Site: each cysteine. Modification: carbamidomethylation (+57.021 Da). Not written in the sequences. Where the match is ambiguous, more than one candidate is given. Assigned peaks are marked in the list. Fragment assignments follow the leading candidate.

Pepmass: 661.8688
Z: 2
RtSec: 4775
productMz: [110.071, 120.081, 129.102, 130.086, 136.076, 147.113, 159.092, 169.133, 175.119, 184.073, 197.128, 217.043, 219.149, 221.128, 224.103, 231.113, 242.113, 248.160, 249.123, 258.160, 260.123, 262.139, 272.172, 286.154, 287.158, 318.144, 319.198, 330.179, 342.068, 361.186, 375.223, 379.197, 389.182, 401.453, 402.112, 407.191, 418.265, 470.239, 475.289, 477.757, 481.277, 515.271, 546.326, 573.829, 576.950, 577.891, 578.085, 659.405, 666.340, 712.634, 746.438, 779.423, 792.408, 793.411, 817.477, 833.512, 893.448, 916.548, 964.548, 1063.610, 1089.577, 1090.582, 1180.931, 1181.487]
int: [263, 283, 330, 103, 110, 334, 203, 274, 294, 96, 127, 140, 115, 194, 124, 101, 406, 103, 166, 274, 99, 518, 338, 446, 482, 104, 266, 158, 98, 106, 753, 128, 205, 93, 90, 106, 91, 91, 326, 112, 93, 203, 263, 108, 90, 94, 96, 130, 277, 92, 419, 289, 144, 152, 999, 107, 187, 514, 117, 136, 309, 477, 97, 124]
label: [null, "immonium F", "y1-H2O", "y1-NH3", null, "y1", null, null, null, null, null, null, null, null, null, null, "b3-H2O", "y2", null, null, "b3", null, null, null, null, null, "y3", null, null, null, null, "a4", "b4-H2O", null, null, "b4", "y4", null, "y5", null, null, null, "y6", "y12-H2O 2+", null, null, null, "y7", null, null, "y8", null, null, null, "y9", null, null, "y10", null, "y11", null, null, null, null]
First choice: ASTFVASIAGVATK 99%
Calculated monoisotopic mass: 1321.7242 Da; Bond coverage: 11 of 13; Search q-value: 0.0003; Protein: Malate dehydrogenase (A0A0F7SUY4); Location: 153-166; Organism: Phaffia rhodozyma; Measured neutral mass: 1321.723 Da
Likely interfering peptide: HCALALLIPVTGPTQHPR, charge 3, m/z 661.03; its peaks: 175.119 (y1), 272.172 (y2), 666.340 (b6), 779.423 (b7), 792.408 (y7), 1089.577 (y10)

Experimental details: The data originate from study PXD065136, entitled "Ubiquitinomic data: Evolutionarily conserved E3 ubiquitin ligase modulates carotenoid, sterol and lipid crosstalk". Sample organism: Phaffia rhodozyma. Sample conditions: strain: CBS 6938; material: cells; time: 12 h culture; extract: K-ε-GG ubiquitin remnant peptide enrichment. Peptides were generated by digestion with trypsin. The instrument was Q Exactive HF-X, and the fragmentation method was HCD.